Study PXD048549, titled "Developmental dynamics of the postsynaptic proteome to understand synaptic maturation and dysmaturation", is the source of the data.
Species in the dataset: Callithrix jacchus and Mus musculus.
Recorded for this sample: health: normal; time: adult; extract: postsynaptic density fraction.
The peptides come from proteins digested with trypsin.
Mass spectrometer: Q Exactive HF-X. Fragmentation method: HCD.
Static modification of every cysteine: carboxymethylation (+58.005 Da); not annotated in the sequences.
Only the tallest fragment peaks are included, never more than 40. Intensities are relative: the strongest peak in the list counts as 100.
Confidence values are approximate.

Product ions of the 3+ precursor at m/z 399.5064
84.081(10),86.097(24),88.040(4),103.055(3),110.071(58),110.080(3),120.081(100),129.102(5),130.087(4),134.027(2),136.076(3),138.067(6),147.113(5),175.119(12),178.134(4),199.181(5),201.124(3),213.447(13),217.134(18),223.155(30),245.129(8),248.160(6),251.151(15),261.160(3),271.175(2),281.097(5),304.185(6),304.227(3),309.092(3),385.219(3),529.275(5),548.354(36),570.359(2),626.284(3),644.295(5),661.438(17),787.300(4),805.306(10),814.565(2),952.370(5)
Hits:
#1 FPFCDGSHTK (almost certain)
Modifications: only the fixed ones
Formula: C53H73N13O17S
Calculated monoisotopic mass: 1195.4968 Da
Mass error: +0.5 ppm
Matched intensity: 57%
Cleavages seen: 7 of 9
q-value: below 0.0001
Protein: CDGSH iron sulfur domain 1 (CISD1, F6SHE0)
Position in protein: 80-89
Taxon: Callithrix jacchus
Neutral mass: 1195.497 Da
Order not fixed by the main ion series: F1-P2, G6-S7
Explained peaks: 147.113 = y1 | 248.160 = y2 | 385.219 = y3 | 529.275 = y5 | 644.295 = y6 | 805.306 = y7 | 952.370 = y8 | 245.129 = b2 | 129.102 = y1-H2O | 130.087 = y1-NH3 | 626.284 = y6-H2O | 787.300 = y7-H2O | 217.134 = a2 | 281.097 = int(FC-CO) | 309.092 = int(FC) | 84.081 = immonium K-NH3 | 88.040 = immonium D | 110.071 = immonium H | 120.081 = immonium F